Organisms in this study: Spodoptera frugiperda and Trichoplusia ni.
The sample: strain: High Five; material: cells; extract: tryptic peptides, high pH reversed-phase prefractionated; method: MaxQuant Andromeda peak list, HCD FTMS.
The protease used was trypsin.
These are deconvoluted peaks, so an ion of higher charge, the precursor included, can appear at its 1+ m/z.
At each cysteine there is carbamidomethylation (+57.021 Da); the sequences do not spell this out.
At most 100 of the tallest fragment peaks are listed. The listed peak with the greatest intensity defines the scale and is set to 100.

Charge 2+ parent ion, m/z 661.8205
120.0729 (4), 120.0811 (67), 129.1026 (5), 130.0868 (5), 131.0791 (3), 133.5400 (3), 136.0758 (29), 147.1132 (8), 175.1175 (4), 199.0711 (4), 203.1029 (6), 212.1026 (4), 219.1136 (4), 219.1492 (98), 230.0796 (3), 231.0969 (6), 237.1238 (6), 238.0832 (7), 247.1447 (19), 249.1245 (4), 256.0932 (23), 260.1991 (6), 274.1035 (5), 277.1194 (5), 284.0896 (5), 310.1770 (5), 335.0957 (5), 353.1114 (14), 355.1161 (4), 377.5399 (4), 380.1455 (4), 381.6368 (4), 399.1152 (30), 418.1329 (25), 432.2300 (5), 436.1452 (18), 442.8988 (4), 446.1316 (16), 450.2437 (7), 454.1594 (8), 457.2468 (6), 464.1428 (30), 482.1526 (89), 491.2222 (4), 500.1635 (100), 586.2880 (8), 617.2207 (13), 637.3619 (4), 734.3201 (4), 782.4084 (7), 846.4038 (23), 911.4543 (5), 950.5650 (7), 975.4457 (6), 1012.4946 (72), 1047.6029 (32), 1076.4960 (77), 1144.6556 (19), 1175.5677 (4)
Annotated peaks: 147.11 y(1) +K | 310.18 y(2) +Y | 457.25 y(3) +F | 586.29 y(4) +E | 846.40 y(6) +LM[Oxidation] | 975.45 y(7) +E | 1076.50 y(8) +T | 1175.57 y(9) +V | 247.14 b(2) +FV | 129.10 y(1)-H2O | 130.09 y(1)-NH3 | 782.41 y(6)-CH4SO | 911.45 y(7)-CH4SO | 1012.49 y(8)-CH4SO | 219.15 a(2) | 120.08 imm(F) | 136.08 imm(Y)
Assignment: FVTELM[Oxidation]EFYK
Chance of being right: 99%
Modifications: oxidation on M6
Mass error: +0.0 ppm
Intensity explained: 45%
Neutral mass: 1321.626 Da